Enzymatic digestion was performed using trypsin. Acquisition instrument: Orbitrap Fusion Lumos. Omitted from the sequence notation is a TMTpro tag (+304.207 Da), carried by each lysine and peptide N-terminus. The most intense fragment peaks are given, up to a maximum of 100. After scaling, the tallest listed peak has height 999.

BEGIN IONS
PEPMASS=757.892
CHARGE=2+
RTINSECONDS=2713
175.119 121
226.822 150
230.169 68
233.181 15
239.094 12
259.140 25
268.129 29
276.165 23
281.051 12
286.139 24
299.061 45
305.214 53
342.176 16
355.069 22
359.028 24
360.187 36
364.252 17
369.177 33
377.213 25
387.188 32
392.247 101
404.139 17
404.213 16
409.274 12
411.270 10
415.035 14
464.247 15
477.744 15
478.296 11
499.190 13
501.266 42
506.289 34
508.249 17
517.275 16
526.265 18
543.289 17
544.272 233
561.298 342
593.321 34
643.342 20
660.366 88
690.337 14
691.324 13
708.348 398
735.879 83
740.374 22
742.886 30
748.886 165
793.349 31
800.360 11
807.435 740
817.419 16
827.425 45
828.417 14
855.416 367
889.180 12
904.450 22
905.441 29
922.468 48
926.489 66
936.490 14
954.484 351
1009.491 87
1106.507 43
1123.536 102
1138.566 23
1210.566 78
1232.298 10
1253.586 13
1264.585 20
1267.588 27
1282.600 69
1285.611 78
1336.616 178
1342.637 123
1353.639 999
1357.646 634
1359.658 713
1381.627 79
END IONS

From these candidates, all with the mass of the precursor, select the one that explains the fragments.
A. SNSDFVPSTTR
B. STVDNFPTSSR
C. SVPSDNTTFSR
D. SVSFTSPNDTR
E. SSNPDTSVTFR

Best fit: A
Tally of matched b and y ions: 17 for A, 3 for B, 3 for C, 4 for D and 5 for E.

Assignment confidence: high, 99%
What each peak is: {"807.435": "y7", "708.348": "b4", "855.416": "b5", "954.484": "b6", "561.298": "y5", "544.272": "y5-NH3", "748.886": "prec-H2O^2", "175.119": "y1", "1123.536": "y10", "392.247": "b1", "660.366": "y6", "1009.491": "y9", "926.489": "a6", "305.214": "whole tag", "922.468": "y8", "827.425": "a5", "1106.507": "y10-NH3", "360.187": "y3-NH3", "506.289": "b2", "593.321": "b3", "387.188": "internal PSTT", "268.129": "internal PST-H2O", "905.441": "y8-NH3", "377.213": "y3", "259.140": "y2-NH3", "286.139": "internal PST", "276.165": "y2", "1138.566": "b8", "904.450": "y8-H2O", "643.342": "y6-NH3", "364.252": "a1", "543.289": "y5-H2O", "464.247": "y4", "690.337": "b4-H2O", "691.324": "b4-NH3", "478.296": "a2"}